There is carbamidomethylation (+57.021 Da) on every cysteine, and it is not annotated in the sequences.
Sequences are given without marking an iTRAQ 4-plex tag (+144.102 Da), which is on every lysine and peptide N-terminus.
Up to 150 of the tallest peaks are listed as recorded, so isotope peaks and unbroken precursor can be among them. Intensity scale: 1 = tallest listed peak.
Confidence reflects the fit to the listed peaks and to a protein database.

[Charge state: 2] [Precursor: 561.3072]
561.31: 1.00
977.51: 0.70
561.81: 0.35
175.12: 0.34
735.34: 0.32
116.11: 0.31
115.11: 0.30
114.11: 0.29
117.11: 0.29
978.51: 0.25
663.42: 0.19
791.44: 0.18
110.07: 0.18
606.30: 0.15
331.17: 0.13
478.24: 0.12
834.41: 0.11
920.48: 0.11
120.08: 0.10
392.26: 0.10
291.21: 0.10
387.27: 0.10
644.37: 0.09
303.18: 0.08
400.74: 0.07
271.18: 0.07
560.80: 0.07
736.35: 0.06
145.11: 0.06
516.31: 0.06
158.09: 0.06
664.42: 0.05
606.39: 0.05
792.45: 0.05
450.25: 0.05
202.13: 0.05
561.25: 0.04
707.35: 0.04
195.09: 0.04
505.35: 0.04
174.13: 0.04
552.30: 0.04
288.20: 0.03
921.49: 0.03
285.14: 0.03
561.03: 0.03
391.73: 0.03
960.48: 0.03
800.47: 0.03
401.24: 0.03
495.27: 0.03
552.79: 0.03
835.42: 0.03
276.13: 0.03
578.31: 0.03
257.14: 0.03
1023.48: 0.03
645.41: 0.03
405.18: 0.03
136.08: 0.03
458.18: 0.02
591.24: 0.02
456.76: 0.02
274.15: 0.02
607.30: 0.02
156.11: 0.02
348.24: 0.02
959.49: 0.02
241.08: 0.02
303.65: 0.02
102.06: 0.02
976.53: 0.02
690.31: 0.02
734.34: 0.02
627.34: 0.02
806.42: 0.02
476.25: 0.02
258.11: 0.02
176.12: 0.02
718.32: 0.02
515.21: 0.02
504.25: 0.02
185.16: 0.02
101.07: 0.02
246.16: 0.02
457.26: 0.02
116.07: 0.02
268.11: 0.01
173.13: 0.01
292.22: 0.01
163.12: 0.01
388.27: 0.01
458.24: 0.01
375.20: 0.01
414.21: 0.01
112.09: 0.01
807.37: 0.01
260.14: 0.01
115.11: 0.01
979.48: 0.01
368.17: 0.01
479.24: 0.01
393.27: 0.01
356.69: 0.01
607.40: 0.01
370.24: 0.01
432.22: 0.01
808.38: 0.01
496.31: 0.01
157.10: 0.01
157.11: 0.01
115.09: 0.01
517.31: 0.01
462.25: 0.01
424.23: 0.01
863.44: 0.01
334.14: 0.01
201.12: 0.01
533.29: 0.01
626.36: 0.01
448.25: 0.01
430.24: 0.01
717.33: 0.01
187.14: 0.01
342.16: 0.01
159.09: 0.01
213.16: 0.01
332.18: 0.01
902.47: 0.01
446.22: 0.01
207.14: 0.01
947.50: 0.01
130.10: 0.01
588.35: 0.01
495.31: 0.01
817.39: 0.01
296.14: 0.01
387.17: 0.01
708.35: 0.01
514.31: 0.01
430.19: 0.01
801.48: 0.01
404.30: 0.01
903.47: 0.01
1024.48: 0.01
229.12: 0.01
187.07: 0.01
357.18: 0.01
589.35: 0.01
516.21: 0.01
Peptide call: GEFQEVLR
Assignment confidence: confident, 99%
PTMs: only the fixed ones
Mass error: -0.0 ppm
Matched intensity: 64%
Bond coverage: 7 of 7
Protein match: Transducin beta-like protein 2 (Tbl2, Q9R099)
Species: Mus musculus
Ion assignments:
y(1) 175.12
y(2) 288.20
y(3) 387.27
y(4) 516.31
y(5) 644.37
y(6) 791.44
y(7) 920.48
b(1) 202.13
b(2) 331.17
b(3) 478.24
b(4) 606.30
b(5) 735.34
b(6) 834.41
b(7) 947.50
y(1)-H2O 157.11
y(1)-NH3 158.09
y(2)-NH3 271.18
y(3)-NH3 370.24
y(5)-H2O 626.36
y(5)-NH3 627.34
y(7)-H2O 902.47
b(5)-H2O 717.33
b(5)-NH3 718.32
b(6)-NH3 817.39
a(1) 174.13
a(2) 303.18
a(3) 450.25
a(4) 578.31
a(5) 707.35
a(6) 806.42
parent-H2O++ 552.30
parent-NH3++ 552.79
parent++ 561.31
int(VL-CO) 185.16
int(EV-CO) 201.12
int(VL) 213.16
int(EV) 229.12
int(QE) 258.11
int(FQ) 276.13
int(QEV) 357.18
int(EFQ-H2O) 387.17
int(EFQ) 405.18
int(FQEV) 504.25
imm Q 101.07
imm E 102.06
imm R-NH3 112.09
imm F 120.08
intact tag 145.11
tag reporter 114.11
tag reporter 115.11
tag reporter 115.11
tag reporter 116.11
tag reporter 117.11
y(1) 13C 176.12
b(2) 13C 332.18
y(3) 13C 388.27
b(3) 13C 479.24
parent++ 13C 561.81
b(4) 13C 607.30
a(5) 13C 708.35
b(5) 13C 736.35
y(6) 13C 792.45
b(6) 13C 835.42
y(7) 13C 921.49

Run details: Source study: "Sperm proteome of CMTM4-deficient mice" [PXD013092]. The sample was taken from Mus musculus. Sample conditions: material: sperm; itraq mix: Cmtm4 knockout and wild type. Enzyme used for proteolysis: trypsin. MS used: Q Exactive.